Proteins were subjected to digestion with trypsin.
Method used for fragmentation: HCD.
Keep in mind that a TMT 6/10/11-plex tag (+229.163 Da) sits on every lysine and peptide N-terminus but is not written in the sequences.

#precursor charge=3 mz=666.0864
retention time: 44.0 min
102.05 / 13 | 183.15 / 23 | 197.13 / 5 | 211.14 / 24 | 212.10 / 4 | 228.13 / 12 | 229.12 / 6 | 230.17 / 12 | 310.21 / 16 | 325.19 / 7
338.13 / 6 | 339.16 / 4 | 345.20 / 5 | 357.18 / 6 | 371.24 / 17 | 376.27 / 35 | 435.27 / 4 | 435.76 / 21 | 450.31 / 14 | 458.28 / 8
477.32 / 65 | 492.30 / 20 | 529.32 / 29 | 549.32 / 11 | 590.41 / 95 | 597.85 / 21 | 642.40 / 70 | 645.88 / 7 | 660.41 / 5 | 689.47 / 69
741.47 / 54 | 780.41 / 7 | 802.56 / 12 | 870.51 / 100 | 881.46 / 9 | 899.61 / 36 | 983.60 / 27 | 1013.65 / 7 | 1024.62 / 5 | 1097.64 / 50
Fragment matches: 376.27 (y1 +K), 477.32 (y2 +T), 590.41 (y3 +I), 689.47 (y4 +V), 802.56 (y5 +L), 899.61 (y6 +P), 450.31 (y6^2), 1013.65 (y7 +N), 345.20 (b1 +D), 458.28 (b2 +L), 529.32 (b3 +A), 642.40 (b4 +L), 741.47 (b5 +V), 870.51 (b6 +E), 983.60 (b7 +I), 1097.64 (b8 +N), 660.41 (precursor-NH3^3), 183.15 (internal PL-CO), 211.14 (internal PL), 212.10 (internal NP), 228.13 (internal IN), 229.12 (internal VE), 310.21 (internal PLV), 325.19 (internal INP), 339.16 (internal EIN-H2O), 357.18 (internal EIN), 102.05 (immonium E), 230.17 (whole tag)
Proposed peptides:
1. DLALVEINPLVITK - probable, 90%
Mass error: -0.6 ppm | Bond coverage: 13 of 13 | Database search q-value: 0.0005 | Order not shown by the fragments: none